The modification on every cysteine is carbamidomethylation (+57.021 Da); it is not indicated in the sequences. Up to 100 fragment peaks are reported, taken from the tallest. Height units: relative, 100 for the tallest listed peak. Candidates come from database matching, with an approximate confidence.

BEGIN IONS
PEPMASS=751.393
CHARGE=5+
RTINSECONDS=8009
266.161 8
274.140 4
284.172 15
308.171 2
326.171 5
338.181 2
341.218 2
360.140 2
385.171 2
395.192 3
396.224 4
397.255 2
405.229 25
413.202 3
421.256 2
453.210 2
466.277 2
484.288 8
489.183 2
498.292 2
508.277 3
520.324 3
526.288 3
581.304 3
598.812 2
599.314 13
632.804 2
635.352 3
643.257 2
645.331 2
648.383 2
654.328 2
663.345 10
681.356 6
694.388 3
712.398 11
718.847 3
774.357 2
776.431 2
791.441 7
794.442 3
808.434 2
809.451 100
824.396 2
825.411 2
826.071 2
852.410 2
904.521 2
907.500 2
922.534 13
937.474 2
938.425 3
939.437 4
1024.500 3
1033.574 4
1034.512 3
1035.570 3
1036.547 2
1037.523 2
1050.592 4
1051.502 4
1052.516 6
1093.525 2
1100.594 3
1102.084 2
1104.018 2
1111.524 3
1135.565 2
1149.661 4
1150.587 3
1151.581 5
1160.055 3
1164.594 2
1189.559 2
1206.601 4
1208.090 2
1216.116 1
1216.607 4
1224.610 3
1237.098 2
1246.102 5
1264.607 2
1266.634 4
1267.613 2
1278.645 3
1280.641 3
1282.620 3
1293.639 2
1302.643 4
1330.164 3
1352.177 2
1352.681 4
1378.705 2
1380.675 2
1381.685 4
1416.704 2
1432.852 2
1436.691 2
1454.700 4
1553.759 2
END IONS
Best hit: TATEEEILHSITEVNENSSVHGLIVQLPLDSIHK, probability 99%
PTMs: none | Calculated monoisotopic mass: 3751.9268 Da | Cleavages seen: 19 of 33 | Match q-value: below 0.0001 | Measured neutral mass: 3751.929 Da | Residues whose order the peaks leave open: T1-T3, E4-I7, L8-H9, T12-E13, N15-H21, H33-K34
Fragment ions: y2 284.172, y3 397.255, y4 484.288, y5 599.314, y6 712.398, y7 809.451, y7++ 405.229, y8 922.534, y9 1050.592, y10 1149.661, y13 1432.852, y20++ 1100.594, b3 274.140, b7 774.357, b9 1024.500, b10 1111.524, b11 1224.610, b13 1454.700, b14 1553.759, b22++ 1189.559, b23++ 1246.102, b24++ 1302.643, b25++ 1352.177, y2-H2O 266.161, y4-H2O 466.277, y5-H2O 581.304, y6-H2O 694.388, y7-H2O 791.441, y7-H2O++ 396.224, y8-H2O 904.521, y9-NH3 1033.574, b4-H2O 385.171, b6-H2O 643.257, b10-H2O 1093.525, b11-H2O 1206.601, b12-H2O++ 654.328, b13-H2O 1436.691, b13-H2O++ 718.847, b15-H2O++ 825.411, b23-H2O++ 1237.098, b24-H2O++ 1293.639, internal HGL 308.171, internal PLD 326.171, internal LHS 338.181, internal IVQ 341.218, internal TEE 360.140, internal PLDS 413.202, internal HGLI 421.256, internal DSIH 453.210, internal TEEE 489.183, internal PLDSI 526.288, internal PLDSIH 663.345, b25++ M+1 1352.681

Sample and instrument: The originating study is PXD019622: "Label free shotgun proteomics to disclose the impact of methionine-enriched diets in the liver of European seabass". The specimen is from Dicentrarchus labrax. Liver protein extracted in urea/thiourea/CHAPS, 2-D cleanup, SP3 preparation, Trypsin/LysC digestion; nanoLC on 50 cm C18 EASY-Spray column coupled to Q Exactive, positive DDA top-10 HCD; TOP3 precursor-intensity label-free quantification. Experimental condition: material: liver; time: 85 days of feeding. Enzymatic digestion was performed using trypsin. Spectra were acquired on Q Exactive.